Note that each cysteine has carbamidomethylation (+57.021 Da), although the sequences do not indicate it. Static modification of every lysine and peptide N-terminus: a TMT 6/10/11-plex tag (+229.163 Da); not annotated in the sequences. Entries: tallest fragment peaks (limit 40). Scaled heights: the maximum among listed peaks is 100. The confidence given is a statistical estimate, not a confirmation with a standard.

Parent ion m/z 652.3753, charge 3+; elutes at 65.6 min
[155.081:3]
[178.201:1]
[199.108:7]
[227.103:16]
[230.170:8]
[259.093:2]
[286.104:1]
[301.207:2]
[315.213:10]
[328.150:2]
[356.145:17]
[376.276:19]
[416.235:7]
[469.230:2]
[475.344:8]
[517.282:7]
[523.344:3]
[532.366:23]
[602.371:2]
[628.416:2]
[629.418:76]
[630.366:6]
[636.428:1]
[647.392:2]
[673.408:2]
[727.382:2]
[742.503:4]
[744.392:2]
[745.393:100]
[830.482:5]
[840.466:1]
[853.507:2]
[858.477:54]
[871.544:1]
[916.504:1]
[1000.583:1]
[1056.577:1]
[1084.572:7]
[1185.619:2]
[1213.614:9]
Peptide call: ADTLDLPEELPGVK
Match probability: 99%
Alternative assignments: none
Modified residues: only the fixed ones | Precursor error: +0.6 ppm | Matched intensity: 96% | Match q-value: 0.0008 | Source protein: Methylmalonyl-CoA mutase, mitochondrial (Mmut, P16332) | Protein positions: 74-87 | Species: Mus musculus | Precursor neutral mass: 1954.104 Da | Order not shown by the fragments: none
Fragment annotation: 155.081 = int PG, 199.108 = int PE-CO, 227.103 = int PE, 230.170 = cleaved tag, 259.093 = int EE, 301.207 = b1, 315.213 = y4++, 356.145 = int PEE, 376.276 = y1, 416.235 = b2, 469.230 = int LPEE, 475.344 = y2, 517.282 = b3, 532.366 = y3, 602.371 = a4, 629.418 = y4, 630.366 = b4, 727.382 = b5-H2O, 742.503 = y5, 745.393 = b5, 830.482 = a6, 840.466 = b6-H2O, 858.477 = b6, 871.544 = y6, 1000.583 = y7, 1056.577 = a8, 1084.572 = b8, 1185.619 = a9, 1213.614 = b9

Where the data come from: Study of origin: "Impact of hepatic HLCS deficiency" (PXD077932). This sample is of Mus musculus origin. Experimental condition: run type: fraction series; material: liver; genotype: Hlcs floxed; time: 24 h fasted; tmt mix: eGFP-injected control and iCre-injected Hlcs liver knockout; fraction: 14. Digestion was done with trypsin. Instrument: Orbitrap Fusion Lumos, HCD.